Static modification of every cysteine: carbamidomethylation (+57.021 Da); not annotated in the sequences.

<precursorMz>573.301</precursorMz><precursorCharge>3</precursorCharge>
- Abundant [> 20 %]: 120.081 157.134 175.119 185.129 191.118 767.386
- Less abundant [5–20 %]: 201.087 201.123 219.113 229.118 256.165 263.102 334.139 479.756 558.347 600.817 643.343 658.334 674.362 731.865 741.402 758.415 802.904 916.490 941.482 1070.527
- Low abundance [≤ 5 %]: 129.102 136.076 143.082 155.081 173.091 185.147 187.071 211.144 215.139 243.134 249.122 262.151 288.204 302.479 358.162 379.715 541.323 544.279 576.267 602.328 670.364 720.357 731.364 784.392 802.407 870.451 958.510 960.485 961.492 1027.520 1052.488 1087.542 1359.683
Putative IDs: {"LAAEKQWLM(+15.99)DLLDR": "50%", "RLAAFDLEAEAENLR": "15%"}
Annotation (best match):
175.119  y1
731.865  y11(2+)
767.386  y12(2+)
802.904  y13(2+)
185.129  b2
256.165  b3
1087.542  b9
544.279  b9(2+)
658.334  b11(2+)
1070.527  b9-NH3
157.134  a2
143.082  internal AA
173.091  internal AE-CO
201.087  internal AE
201.123  internal DL-CO
229.118  internal DL

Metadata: Species sampled: Microbacterium sp. Sample details: strain: HG3. Cleavage enzyme: trypsin. Instrument used: Q Exactive HF.